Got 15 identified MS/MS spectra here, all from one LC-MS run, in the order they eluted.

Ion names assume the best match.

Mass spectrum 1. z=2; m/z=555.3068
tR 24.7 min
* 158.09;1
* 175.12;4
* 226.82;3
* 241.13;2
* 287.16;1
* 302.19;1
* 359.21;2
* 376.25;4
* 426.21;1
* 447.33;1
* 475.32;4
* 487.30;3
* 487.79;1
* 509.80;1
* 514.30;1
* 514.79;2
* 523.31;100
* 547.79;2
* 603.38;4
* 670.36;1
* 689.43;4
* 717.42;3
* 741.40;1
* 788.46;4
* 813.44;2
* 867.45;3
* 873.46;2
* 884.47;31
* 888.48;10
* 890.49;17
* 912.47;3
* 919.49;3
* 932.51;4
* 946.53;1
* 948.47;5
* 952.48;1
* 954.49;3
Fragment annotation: 175.12 y1 +R | 376.25 b1 +(+304.21)-A | 475.32 b2 +V | 603.38 b3 +Q | 717.42 b4 +N | 788.46 b5 +A | 158.09 y1-NH3 | 670.36 y6-CH4SO | 447.33 a2 | 689.43 a4 | 523.31 parent-CH4SO++
Suggested sequence: (+304.21)-AVQNAM(+15.99)R
Posterior probability: 90%
Other candidates: none found
Modified residues: a TMTpro tag on the N-terminus and oxidation on M6
Precursor mass error: +0.6 ppm
Precursor neutral mass: 1108.599 Da

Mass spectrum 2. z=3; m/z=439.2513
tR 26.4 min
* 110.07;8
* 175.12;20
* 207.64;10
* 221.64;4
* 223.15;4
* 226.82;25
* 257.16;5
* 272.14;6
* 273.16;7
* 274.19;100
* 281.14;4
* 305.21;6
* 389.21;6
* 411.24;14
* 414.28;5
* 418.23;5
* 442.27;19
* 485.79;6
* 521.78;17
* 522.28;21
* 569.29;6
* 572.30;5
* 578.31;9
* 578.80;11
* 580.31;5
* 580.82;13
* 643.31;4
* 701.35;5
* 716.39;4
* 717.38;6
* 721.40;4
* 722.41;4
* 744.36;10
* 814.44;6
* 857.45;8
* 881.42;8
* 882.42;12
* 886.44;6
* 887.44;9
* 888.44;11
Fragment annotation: 175.12 y1 +R | 274.19 y2 +V | 389.21 y3 +D | 273.16 y4++ +R | 442.27 b1 +(+304.21)-H | 221.64 b1++ | 521.78 b6++ | 257.16 y2-NH3 | 643.31 y5-NH3 | 744.36 y6-NH3 | 857.45 y7-NH3 | 414.28 a1 | 272.14 int(DR) | 110.07 H immonium | 305.21 tag ion | 522.28 b6++ isotope
Suggested sequence: (+304.21)-HITDRDVR
Posterior probability: 98%
Other candidates: none found
Modified residues: a TMTpro tag on the N-terminus
Precursor mass error: -0.6 ppm
Precursor neutral mass: 1314.732 Da

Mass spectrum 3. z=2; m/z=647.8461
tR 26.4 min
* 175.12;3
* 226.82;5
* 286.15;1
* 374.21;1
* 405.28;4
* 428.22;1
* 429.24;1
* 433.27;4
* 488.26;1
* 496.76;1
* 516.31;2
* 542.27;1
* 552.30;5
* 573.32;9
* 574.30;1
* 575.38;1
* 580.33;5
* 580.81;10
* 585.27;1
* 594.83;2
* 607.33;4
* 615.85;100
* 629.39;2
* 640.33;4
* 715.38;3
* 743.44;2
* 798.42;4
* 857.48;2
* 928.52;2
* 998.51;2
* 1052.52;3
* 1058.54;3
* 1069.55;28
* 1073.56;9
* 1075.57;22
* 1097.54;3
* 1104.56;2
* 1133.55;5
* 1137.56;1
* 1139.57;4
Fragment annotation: 175.12 y1 +R | 374.21 y3 +AQ | 488.26 y4 +N | 715.38 y6 +LN | 433.27 b1 +(+304.21)-Q | 286.15 y2-NH3 | 585.27 y5-NH3 | 798.42 y7-CH4SO | 516.31 b2-CH4SO | 629.39 b3-CH4SO | 743.44 b4-CH4SO | 857.48 b5-CH4SO | 928.52 b6-CH4SO | 405.28 a1 | 615.85 parent-CH4SO++
Suggested sequence: (+304.21)-QM(+15.99)LNNAQR
Posterior probability: 90%
Other candidates: none found
Modified residues: a TMTpro tag on the N-terminus and oxidation on M2
Precursor mass error: -0.6 ppm
Precursor neutral mass: 1293.678 Da

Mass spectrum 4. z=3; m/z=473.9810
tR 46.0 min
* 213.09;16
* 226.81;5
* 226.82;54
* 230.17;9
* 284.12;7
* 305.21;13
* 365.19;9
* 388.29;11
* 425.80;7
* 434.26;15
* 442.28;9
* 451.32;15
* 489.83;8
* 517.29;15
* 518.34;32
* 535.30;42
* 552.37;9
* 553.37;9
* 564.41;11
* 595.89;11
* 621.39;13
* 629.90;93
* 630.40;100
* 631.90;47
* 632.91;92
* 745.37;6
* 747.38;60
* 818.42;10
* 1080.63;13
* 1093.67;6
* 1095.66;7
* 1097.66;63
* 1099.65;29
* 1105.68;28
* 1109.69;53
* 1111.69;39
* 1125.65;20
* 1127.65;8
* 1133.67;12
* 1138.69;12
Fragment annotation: 442.28 y4 | 425.80 b2++ +(+304.21)-LK(+304.21) | 489.83 b3++ +Q | 518.34 b4++ +G | 305.21 tag ion
Suggested sequence: (+304.21)-LK(+304.21)QGPIR
Posterior probability: 85%
Other candidates: something else - 15%
Modified residues: a TMTpro tag on the N-terminus and a TMTpro tag on K2
Precursor mass error: -0.5 ppm
Precursor neutral mass: 1418.921 Da

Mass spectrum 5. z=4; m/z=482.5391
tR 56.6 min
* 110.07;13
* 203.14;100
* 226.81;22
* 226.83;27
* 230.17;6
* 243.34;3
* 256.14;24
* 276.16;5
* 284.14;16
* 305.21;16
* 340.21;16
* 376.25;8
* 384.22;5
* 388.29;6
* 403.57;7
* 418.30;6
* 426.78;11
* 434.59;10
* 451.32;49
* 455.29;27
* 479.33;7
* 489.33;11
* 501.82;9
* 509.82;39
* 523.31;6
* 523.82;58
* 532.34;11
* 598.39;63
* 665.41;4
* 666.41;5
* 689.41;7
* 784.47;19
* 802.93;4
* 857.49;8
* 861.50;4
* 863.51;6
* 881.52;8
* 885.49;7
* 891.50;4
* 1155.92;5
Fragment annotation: 451.32 y1 +K(+304.21) | 598.39 y2 +F | 784.47 y3 +W | 881.52 y4 +P | 426.78 b2++ +(+304.21)-K(+304.21)D | 455.29 b3++ +G | 523.82 b4++ +H | 384.22 y3-NH3++ | 863.51 y4-H2O | 110.07 H immonium | 305.21 tag ion
Suggested sequence: (+304.21)-K(+304.21)DGHPWFK(+304.21)
Posterior probability: 99%
Other candidates: none found
Modified residues: a TMTpro tag on the N-terminus, a TMTpro tag on K1 and a TMTpro tag on K8
Precursor mass error: -1.3 ppm
Precursor neutral mass: 1926.127 Da

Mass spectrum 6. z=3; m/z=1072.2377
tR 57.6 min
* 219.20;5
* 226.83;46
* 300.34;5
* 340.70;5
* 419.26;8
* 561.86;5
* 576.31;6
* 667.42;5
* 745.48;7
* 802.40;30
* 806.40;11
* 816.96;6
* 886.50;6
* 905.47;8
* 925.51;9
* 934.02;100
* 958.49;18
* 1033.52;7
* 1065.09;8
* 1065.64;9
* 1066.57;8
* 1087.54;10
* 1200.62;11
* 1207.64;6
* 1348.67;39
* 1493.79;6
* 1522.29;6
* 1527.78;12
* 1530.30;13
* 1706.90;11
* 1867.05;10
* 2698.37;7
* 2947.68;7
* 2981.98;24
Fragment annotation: 576.31 y5 | 802.40 y7 +PE | 958.49 y9 +GV | 1087.54 y10 +E | 1200.62 y11 +I | 816.96 y12++ +K(+304.21) | 1867.05 y14 +PH | 934.02 y14++ | 419.26 b1 +(+304.21)-N | 806.40 b5 | 905.47 b6 +V | 1033.52 b7 +Q | 1348.67 b10 +SLD | 925.51 y14-NH3++ | 1066.57 parent-NH3+++ | 667.42 int(PHK(+304.21))
Suggested sequence: (+304.21)-NNGSEVQSLDPHK(+304.21)IEGVPESNISR
Posterior probability: 90%
Other candidates: none found
Modified residues: a TMTpro tag on the N-terminus and a TMTpro tag on K13
Precursor mass error: +1.2 ppm
Precursor neutral mass: 3213.691 Da

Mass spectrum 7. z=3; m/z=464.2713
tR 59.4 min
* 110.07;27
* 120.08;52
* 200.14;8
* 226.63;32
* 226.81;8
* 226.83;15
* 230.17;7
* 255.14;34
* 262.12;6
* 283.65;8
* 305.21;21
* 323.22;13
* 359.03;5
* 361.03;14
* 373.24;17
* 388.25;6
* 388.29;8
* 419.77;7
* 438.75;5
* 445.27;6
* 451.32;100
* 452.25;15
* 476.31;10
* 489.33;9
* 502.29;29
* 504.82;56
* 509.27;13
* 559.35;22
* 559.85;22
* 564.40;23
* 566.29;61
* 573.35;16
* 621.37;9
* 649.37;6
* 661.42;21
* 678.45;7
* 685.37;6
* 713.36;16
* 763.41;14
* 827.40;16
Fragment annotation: 451.32 y1 +K(+304.21) | 564.40 y2 +L | 678.45 y3 +N | 452.25 b1 +(+304.21)-M(+15.99) | 509.27 b2 +G | 566.29 b3 +G | 713.36 b4 +F | 827.40 b5 +N | 661.42 y3-NH3 | 445.27 b2-CH4SO | 502.29 b3-CH4SO | 649.37 b4-CH4SO | 763.41 b5-CH4SO | 685.37 a4 | 262.12 int(FN) | 120.08 F immonium | 305.21 tag ion
Suggested sequence: (+304.21)-M(+15.99)GGFNLK(+304.21)
Posterior probability: 99%
Other candidates: none found
Modified residues: a TMTpro tag on the N-terminus, oxidation on M1 and a TMTpro tag on K7
Precursor mass error: -1.1 ppm
Precursor neutral mass: 1389.792 Da

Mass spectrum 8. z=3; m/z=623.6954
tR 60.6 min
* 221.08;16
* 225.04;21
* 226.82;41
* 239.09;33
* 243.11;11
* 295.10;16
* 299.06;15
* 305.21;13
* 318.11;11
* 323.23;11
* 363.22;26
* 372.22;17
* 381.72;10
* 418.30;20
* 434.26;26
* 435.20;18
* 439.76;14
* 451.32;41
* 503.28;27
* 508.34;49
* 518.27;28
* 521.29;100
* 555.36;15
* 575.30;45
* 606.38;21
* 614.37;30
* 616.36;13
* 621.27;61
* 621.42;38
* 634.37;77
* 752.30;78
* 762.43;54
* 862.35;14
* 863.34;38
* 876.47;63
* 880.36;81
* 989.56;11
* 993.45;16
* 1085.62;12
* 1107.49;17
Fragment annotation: 451.32 y1 +K(+304.21) | 508.34 y2 +G | 621.42 y3 +L | 418.30 b1 +(+304.21)-I | 555.36 b2 +H | 372.22 b4++ +TS | 518.27 b6++ +YE | 575.30 b7++ +N | 363.22 b4-H2O++ | 305.21 tag ion
Suggested sequence: (+304.21)-IHTSYENVLGK(+304.21)
Posterior probability: 99%
Other candidates: none found
Modified residues: a TMTpro tag on the N-terminus and a TMTpro tag on K11
Precursor mass error: -0.5 ppm
Precursor neutral mass: 1868.064 Da
Likely also present: (+304.21)-ESLQNIQMGEMER (3+, m/z 623.64): 435.20 y3 | 521.29 b2 | 621.27 y5 | 634.37 b3 | 752.30 y6 | 762.43 b4 | 876.47 b5 | 880.36 y7 | 989.56 b6 | 993.45 y8 | 1107.49 y9

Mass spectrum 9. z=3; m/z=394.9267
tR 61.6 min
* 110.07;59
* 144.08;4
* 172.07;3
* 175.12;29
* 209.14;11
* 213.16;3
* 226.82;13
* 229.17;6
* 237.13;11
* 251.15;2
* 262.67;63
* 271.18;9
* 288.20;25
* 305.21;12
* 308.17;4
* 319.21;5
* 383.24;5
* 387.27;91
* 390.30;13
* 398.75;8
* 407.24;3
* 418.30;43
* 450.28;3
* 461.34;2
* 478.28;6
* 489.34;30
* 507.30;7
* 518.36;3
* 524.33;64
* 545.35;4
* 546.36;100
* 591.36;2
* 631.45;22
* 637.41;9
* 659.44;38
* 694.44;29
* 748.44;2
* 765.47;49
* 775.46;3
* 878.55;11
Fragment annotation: 175.12 y1 +R | 288.20 y2 +L | 387.27 y3 +V | 524.33 y4 +H | 262.67 y4++ | 637.41 y5 +L | 319.21 y5++ | 694.44 y6 +G | 765.47 y7 +A | 383.24 y7++ | 418.30 b1 +(+304.21)-L | 489.34 b2 +A | 546.36 b3 +G | 659.44 b4 +L | 398.75 b5++ +H | 271.18 y2-NH3 | 507.30 y4-NH3 | 748.44 y7-NH3 | 390.30 a1 | 461.34 a2 | 518.36 a3 | 631.45 a4 | 209.14 int(HV-CO) | 213.16 int(VL) | 237.13 int(HV) | 251.15 int(LH) | 308.17 int(GLH) | 407.24 int(GLHV) | 110.07 H immonium | 305.21 tag ion
Suggested sequence: (+304.21)-LAGLHVLR
Posterior probability: 99%
Other candidates: none found
Modified residues: a TMTpro tag on the N-terminus
Precursor mass error: +1.1 ppm
Precursor neutral mass: 1181.758 Da

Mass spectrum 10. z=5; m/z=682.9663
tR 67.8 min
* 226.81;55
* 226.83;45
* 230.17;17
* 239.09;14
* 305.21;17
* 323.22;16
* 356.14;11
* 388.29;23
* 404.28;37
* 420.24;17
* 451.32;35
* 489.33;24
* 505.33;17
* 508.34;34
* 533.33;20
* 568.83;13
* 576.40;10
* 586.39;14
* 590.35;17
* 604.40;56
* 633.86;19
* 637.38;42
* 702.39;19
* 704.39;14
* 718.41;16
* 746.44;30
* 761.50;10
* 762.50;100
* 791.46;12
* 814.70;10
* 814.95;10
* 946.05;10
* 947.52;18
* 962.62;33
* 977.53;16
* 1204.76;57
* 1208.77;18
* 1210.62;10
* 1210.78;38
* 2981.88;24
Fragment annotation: 451.32 y1 +K(+304.21) | 508.34 y2 +G | 637.38 y3 +E | 420.24 b1 +(+304.21)-D | 533.33 b2 +L | 590.35 b3 +G | 718.41 b4 +Q | 746.44 b9++ | 505.33 a2 | 356.14 int(PEE) | 305.21 tag ion
Suggested sequence: (+304.21)-DLGQQGGVK(+304.21)PEEVDWQDNGLEGK(+304.21)
Posterior probability: 90%
Other candidates: none found
Modified residues: a TMTpro tag on the N-terminus, a TMTpro tag on K9 and a TMTpro tag on K23
Precursor mass error: +0.5 ppm
Precursor neutral mass: 3409.795 Da

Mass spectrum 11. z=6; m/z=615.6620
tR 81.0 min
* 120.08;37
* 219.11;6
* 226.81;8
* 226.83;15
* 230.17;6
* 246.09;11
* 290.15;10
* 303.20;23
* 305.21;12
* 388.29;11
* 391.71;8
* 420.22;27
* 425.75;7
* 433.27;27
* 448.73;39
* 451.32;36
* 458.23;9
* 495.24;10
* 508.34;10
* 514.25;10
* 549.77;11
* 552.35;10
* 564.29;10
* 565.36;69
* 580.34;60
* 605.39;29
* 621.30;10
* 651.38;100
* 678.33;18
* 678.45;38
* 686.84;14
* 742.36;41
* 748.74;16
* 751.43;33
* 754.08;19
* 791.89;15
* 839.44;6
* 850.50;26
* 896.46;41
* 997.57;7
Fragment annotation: 451.32 y1 +K(+304.21) | 565.36 y2 +N | 678.45 y3 +L | 754.08 y14+++ | 433.27 b2 +(+304.21)-GA | 580.34 b3 +F | 651.38 b4 +A | 839.44 b6 +MG | 896.46 b7 +G | 552.35 a3 | 219.11 int(AF) | 246.09 int(MGG) | 290.15 int(AFA) | 120.08 F immonium | 305.21 tag ion
Suggested sequence: (+304.21)-GAFAMGGMAAFIPSK(+304.21)DEEHNNQVLNK(+304.21)
Posterior probability: 90%
Other candidates: none found
Modified residues: a TMTpro tag on the N-terminus, a TMTpro tag on K15 and a TMTpro tag on K26
Precursor mass error: -1.1 ppm
Precursor neutral mass: 3687.928 Da

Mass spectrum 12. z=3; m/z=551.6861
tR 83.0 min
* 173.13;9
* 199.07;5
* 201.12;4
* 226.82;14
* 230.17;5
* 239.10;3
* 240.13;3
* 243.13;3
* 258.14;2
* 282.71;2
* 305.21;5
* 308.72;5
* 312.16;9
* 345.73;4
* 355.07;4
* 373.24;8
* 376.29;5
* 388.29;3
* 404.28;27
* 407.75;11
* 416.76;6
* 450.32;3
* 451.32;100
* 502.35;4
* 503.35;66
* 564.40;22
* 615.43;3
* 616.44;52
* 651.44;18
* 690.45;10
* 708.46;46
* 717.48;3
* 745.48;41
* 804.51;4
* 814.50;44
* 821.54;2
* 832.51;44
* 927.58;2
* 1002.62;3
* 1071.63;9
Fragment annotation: 451.32 y1 +K(+304.21) | 564.40 y2 +I | 282.71 y2++ | 651.44 y3 +S | 708.46 y4 +G | 821.54 y5 +L | 404.28 b1 +(+304.21)-V | 503.35 b2 +V | 616.44 b3 +L | 745.48 b4 +E | 832.51 b5 +S | 1002.62 b7 +LG | 690.45 y4-H2O | 345.73 y4-H2O++ | 804.51 y5-NH3 | 814.50 b5-H2O | 927.58 b6-H2O | 1071.63 b8-H2O | 376.29 a1 | 717.48 a4 | 173.13 int(SL-CO) | 201.12 int(SL) | 240.13 int(SLG-H2O) | 243.13 int(LE) | 258.14 int(SLG) | 305.21 tag ion
Suggested sequence: (+304.21)-VVLESLGSIK(+304.21)
Posterior probability: 99%
Other candidates: none found
Modified residues: a TMTpro tag on the N-terminus and a TMTpro tag on K10
Precursor mass error: -0.3 ppm
Precursor neutral mass: 1652.036 Da

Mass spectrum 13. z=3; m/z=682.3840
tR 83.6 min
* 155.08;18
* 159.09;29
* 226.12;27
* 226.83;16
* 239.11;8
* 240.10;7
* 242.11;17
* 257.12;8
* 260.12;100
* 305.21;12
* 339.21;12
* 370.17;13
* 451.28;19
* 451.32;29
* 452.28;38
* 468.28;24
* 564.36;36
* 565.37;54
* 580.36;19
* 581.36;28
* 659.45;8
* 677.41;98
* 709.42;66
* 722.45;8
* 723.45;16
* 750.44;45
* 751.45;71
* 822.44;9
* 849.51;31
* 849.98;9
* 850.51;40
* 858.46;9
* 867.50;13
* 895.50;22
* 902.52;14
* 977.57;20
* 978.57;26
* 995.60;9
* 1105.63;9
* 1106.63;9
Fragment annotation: 451.32 y1 +K(+304.21) | 580.36 y2 +E | 677.41 y3 +P | 339.21 y3++ | 902.52 y5 +PQ | 468.28 b1 +(+304.21)-Y | 581.36 b2 +I | 709.42 b3 +Q | 895.50 b4 +W | 867.50 a4 | 159.09 W immonium | 305.21 tag ion
Suggested sequence: (+304.21)-YIQWFTPQPEK(+304.21)
Posterior probability: 99%
Other candidates: none found
Modified residues: a TMTpro tag on the N-terminus and a TMTpro tag on K11
Precursor mass error: +1.1 ppm
Precursor neutral mass: 2044.130 Da
Likely also present: (+304.21)-FIWVQQPGS (2+, m/z 683.38): 260.12 y3 | 565.37 b2 | 751.45 b3 | 850.51 b4 | 978.57 b5 | 1106.63 b6

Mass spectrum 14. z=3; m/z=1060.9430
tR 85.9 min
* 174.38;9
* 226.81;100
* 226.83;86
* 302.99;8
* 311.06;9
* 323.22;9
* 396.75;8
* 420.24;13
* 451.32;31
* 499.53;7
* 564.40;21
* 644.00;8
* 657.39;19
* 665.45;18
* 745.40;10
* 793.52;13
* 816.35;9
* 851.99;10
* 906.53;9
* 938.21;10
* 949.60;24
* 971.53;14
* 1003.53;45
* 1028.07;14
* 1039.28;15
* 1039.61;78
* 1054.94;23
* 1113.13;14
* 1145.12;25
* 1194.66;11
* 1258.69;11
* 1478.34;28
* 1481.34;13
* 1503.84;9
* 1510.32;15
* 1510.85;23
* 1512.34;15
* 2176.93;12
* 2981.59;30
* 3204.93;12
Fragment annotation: 451.32 y1 +K(+304.21) | 564.40 y2 +L | 665.45 y3 +T | 793.52 y4 +Q | 949.60 y6 +GV | 420.24 b1 +(+304.21)-D | 851.99 b13++ | 1003.53 b16++ +SSE | 1145.12 b19++ +IIG | 1194.66 b20++ +V | 1258.69 b21++ +Q | 971.53 b7-H2O | 1039.61 parent-CH4SO+++ | 1054.94 parent-H2O+++
Suggested sequence: (+304.21)-DIANTGLRPVM(+15.99)TLSSEIIGVQTLK(+304.21)
Posterior probability: 90%
Other candidates: none found
Modified residues: a TMTpro tag on the N-terminus, oxidation on M11 and a TMTpro tag on K24
Precursor mass error: -0.4 ppm
Precursor neutral mass: 3179.807 Da

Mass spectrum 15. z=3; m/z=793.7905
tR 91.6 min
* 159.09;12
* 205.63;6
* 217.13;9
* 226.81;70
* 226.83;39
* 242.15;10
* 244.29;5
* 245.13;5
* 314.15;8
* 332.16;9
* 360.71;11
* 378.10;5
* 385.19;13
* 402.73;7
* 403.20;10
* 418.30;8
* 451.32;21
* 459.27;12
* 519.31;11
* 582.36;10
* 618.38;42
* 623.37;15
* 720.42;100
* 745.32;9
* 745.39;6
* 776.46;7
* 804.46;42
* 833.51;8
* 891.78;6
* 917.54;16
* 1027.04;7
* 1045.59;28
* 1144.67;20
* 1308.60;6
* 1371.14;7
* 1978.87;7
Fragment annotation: 451.32 y1 +K(+304.21) | 623.37 y3 +GD | 720.42 y4 +P | 360.71 y4++ | 833.51 y5 +L | 519.31 b2 +(+304.21)-DV | 618.38 b3 +V | 804.46 b4 +W | 917.54 b5 +L | 1045.59 b6 +Q | 1144.67 b7 +V | 776.46 a4 | 217.13 int(PF-CO) | 242.15 int(LQ) | 245.13 int(PF) | 314.15 int(PFS-H2O) | 332.16 int(PFS) | 403.20 int(PFSA) | 159.09 W immonium
Suggested sequence: (+304.21)-DVVWLQVPFSALPGDK(+304.21)
Posterior probability: 99%
Other candidates: none found
Modified residues: a TMTpro tag on the N-terminus and a TMTpro tag on K16
Precursor mass error: +0.1 ppm
Precursor neutral mass: 2378.350 Da

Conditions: Digested with trypsin. Instrument: Orbitrap Fusion Lumos.